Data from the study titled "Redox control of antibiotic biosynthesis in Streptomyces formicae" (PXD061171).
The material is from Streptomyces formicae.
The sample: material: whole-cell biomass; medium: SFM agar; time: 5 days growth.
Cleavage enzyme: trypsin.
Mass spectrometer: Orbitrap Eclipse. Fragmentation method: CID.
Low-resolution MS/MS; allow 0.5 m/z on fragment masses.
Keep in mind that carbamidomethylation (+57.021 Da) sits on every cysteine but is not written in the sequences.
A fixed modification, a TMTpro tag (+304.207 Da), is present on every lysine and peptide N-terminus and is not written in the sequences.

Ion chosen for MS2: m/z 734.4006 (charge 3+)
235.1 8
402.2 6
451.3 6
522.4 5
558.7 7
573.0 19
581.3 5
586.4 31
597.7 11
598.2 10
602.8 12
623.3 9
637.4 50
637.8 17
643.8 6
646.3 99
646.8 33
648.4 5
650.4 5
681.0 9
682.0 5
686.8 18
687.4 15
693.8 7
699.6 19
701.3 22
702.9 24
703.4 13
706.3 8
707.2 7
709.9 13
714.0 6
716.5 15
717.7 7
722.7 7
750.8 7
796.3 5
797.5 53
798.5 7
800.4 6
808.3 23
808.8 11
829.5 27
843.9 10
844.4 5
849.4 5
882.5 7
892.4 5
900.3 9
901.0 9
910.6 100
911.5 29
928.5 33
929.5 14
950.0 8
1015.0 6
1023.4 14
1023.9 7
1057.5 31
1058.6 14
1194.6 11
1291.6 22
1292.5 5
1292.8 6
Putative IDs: {"LYSEIPHEVQDALVQR": 0.99}
Chemical formula: C92[13C]7H158N24[15N]2O30; Calculated monoisotopic mass: 2200.1813 Da; Precursor mass error: -0.6 ppm; Backbone bonds with an ion: 12 of 15; Source protein: Uncharacterized protein (KY5_6407c, A0A291QJ05); Location: 64-79; Taxon: Streptomyces formicae; Precursor neutral mass: 2200.180 Da; Peptide ends: one end was not made by the enzyme; Residues whose order the peaks leave open: L1-Y2, S3-E4, Q15-R16
Peak identities: 402.2 is y3 | 573.0 is b7²⁺ | 581.3 is b2 | 586.4 is y5 | 597.7 is y10²⁺ | 637.4 is b8²⁺ | 646.3 is y11²⁺ | 650.4 is b3-H2O | 686.8 is b9²⁺ | 701.3 is y6 | 702.9 is y12²⁺ | 750.8 is b10²⁺ | 797.5 is b4 | 798.5 is b4 iso1 | 808.3 is b11²⁺ | 829.5 is y7 | 843.9 is b12²⁺ | 882.5 is a5 | 900.3 is b13²⁺ | 910.6 is b5 | 911.5 is b5 iso1 | 928.5 is y8 | 929.5 is y8 iso1 | 950.0 is b14²⁺ | 1057.5 is y9 | 1058.6 is y9 iso1 | 1194.6 is y10 | 1291.6 is y11 | 1292.5 is y11 iso1